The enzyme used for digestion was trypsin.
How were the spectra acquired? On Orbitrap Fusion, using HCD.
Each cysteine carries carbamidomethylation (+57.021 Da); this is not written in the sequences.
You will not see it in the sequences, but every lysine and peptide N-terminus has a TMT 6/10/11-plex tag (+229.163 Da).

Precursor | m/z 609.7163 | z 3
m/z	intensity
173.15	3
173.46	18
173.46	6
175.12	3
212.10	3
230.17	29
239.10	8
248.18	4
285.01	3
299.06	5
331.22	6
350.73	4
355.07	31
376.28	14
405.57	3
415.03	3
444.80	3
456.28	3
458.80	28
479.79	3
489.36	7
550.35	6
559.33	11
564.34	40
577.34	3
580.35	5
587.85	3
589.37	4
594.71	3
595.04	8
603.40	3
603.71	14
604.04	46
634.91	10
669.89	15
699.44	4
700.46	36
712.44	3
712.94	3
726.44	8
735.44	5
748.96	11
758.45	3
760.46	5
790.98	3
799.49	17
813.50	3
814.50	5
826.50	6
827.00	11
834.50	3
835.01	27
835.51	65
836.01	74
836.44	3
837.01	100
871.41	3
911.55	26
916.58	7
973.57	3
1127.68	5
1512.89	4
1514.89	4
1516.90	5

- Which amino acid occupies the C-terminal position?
  It is lysine (K).

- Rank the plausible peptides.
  {"TVEKPNPNIK": 0.99}

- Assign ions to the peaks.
  604.04 = prec-NH3³⁺; 564.34 = b6²⁺; 700.46 = y4; 230.17 = intact tag; 458.80 = b4²⁺; 911.55 = y6; 669.89 = b8²⁺; 376.28 = y1; 603.71 = prec-H2O³⁺; 748.96 = y9²⁺; 559.33 = b3; 634.91 = y7²⁺; 726.44 = b9²⁺; 916.58 = b4; 489.36 = y2; 331.22 = b1; 1127.68 = b6; 814.50 = y5; 699.44 = y8²⁺; 350.73 = y4²⁺; 603.40 = y3; 456.28 = y6²⁺

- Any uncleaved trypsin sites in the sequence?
  No.

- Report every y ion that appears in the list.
  y1, y2, y3, y4, y5, y6, y7, y8 and y9.

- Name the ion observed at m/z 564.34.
  The peak at m/z 564.34 belongs to b6²⁺, i.e. the first 6 residues (TVEKPN), charge 2+.